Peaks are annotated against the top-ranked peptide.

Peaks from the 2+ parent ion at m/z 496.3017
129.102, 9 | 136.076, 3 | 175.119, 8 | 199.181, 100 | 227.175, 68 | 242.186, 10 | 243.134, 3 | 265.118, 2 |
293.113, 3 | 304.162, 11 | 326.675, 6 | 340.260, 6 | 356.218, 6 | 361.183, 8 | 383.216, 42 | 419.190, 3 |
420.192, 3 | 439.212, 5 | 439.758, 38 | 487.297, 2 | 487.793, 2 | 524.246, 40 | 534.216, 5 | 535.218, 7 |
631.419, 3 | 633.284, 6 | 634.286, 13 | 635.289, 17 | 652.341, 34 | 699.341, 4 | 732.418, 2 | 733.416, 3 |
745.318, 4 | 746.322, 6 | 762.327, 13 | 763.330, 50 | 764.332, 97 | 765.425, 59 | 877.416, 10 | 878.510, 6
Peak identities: imm. Y 136.076; y1 175.119; a2 199.181; b2 227.175; LK internal 242.186; y2 304.162; y5 2+ 326.675; b3 340.260; y3 361.183; y6 2+ 383.216; y7 2+ 439.758; precursor-H2O 2+ 487.297; y4 524.246; b5 631.419; y5 652.341; y6 765.425; y7 878.510
Sequences that fit:
1. ILLKYGER | firm, 99%
Formula: C46H78N12O12 | Error: +2.7 ppm | Backbone bonds with an ion: 7 of 7 | Order not shown by the fragments: none

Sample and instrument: Conditions of this sample: run type: standard. The method of fragmentation was HCD. Material: synthetic peptides.